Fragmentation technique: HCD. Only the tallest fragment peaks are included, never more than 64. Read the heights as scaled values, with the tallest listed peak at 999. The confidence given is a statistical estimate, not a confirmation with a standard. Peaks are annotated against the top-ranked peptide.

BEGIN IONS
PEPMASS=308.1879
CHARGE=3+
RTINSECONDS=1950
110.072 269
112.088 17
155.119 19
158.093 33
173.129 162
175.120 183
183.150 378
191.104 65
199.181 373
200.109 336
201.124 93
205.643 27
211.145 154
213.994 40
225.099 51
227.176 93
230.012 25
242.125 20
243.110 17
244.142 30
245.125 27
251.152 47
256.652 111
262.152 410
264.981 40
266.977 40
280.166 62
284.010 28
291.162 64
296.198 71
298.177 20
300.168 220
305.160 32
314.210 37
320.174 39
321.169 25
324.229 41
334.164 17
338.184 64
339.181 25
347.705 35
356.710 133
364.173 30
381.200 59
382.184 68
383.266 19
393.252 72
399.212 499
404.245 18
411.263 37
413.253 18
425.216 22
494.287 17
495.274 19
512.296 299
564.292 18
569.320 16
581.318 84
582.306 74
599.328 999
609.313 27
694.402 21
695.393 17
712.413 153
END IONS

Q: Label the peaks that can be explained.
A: [(110.072, "imm. H"), (112.088, "imm. R-NH3"), (158.093, "y1-NH3"), (173.129, "internal LS-CO"), (175.120, "y1"), (183.150, "a2"), (191.104, "y3-H2O++"), (199.181, "internal LL-CO"), (200.109, "y3++"), (201.124, "internal LS"), (211.145, "b2"), (225.099, "internal HS"), (227.176, "internal LL"), (244.142, "y2-H2O"), (245.125, "y2-NH3"), (251.152, "internal LH"), (256.652, "y4++"), (262.152, "y2"), (291.162, "y5-H2O++"), (296.198, "internal LLS-H2O"), (300.168, "y5++"), (314.210, "internal LLS"), (320.174, "internal SLH-H2O"), (324.229, "b3"), (338.184, "internal SLH"), (347.705, "y6-H2O++"), (356.710, "y6++"), (381.200, "y3-H2O"), (382.184, "y3-NH3"), (383.266, "a4"), (393.252, "b4-H2O"), (399.212, "y3"), (404.245, "y7-H2O++"), (411.263, "b4"), (413.253, "y7++"), (425.216, "internal SLHS"), (494.287, "y4-H2O"), (495.274, "y4-NH3"), (512.296, "y4"), (581.318, "y5-H2O"), (582.306, "y5-NH3"), (599.328, "y5"), (694.402, "y6-H2O"), (695.393, "y6-NH3"), (712.413, "y6")]

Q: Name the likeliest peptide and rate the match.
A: PLLSLHSR
Posterior probability: 0.99